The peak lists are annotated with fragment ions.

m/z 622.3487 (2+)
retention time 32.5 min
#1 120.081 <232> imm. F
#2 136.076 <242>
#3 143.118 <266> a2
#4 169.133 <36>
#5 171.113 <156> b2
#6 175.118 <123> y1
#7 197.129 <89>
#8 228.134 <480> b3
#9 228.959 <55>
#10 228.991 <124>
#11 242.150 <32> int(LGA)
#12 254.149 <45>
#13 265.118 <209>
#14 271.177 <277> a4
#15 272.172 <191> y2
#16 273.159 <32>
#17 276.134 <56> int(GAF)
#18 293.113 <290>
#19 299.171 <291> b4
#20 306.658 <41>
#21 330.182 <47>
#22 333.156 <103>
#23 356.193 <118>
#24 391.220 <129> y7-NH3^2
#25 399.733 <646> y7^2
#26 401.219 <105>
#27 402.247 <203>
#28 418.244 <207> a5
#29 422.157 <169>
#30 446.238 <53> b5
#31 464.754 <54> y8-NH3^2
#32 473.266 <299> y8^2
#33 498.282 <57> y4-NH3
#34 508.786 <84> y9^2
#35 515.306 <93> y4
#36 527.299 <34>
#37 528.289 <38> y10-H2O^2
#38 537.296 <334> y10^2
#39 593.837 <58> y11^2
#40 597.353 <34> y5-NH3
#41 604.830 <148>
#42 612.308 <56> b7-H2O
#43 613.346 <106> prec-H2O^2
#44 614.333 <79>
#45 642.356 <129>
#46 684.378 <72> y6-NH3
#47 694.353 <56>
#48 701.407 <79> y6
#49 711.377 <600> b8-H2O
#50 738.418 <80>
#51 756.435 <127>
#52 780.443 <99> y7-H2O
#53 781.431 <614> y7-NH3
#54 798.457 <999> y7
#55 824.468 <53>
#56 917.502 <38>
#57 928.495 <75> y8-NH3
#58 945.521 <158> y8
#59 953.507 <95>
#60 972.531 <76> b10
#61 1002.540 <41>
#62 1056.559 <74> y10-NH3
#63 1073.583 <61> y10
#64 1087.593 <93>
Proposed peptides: {"GLGAFPSVSRPR": "99%"}
PTMs: none | Elemental formula: C55H90N18O15 | Precursor error: -0.4 ppm | Intensity explained: 72% | Cleavages seen: 9 of 11 | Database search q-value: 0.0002 | Neutral mass: 1242.683 Da

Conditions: The sample: organism: Metallosphaera javensis; material: whole cells; treatment: none (host monoculture). Digestion of the proteins employed trypsin. Instrument and fragmentation method: Orbitrap Exploris 480, HCD.